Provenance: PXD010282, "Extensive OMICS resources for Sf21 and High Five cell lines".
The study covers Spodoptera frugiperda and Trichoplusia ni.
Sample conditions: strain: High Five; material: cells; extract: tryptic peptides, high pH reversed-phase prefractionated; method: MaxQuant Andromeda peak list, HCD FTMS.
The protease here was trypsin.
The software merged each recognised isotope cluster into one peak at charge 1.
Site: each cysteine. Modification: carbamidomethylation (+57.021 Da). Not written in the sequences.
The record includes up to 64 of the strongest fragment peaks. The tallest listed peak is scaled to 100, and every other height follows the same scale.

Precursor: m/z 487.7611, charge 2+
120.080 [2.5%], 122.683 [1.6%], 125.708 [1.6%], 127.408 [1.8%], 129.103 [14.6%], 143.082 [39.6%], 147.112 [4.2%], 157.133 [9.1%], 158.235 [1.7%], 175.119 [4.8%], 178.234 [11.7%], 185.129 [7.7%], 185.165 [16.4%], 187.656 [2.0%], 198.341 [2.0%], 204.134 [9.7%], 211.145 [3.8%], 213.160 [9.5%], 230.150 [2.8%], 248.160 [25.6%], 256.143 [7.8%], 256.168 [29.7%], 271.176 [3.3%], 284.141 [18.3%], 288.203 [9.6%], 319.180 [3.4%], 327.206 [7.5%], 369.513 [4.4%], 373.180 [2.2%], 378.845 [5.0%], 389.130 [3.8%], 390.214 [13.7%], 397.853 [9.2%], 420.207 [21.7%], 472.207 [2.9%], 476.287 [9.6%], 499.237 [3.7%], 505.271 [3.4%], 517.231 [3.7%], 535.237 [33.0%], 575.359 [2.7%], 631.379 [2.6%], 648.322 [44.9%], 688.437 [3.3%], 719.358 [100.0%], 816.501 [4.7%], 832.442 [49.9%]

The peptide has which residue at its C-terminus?
Lysine, K.

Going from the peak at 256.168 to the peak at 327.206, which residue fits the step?
The two peaks differ by 71.038; this matches alanine (A), residue mass 71.037.

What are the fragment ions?
147.112: y1+, 248.160: y2+, 420.207: y4+, 535.237: y5+, 648.322: y6+, 719.358: y7+, 832.442: y8+, 143.082: b1+, 256.168: b2+, 327.206: b3+, 129.103: y1-H2O+, 230.150: y2-H2O+, 517.231: y5-H2O+, 157.133: internal IA-CO, 185.129: internal IA, 389.130: internal DGDT

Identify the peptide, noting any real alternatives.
{"(carb)-VIALDGDTK": "85%", "none of these": "15%"}

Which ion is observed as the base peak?
The ion y7+ gives the peak at m/z 719.358; it corresponds to the last 7 residues (ALDGDTK), charge 1+.

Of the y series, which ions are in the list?
y1, y2, y4, y5, y6, y7 and y8.

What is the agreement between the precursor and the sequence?
Theoretical m/z 487.7613; mass error -0.4 ppm.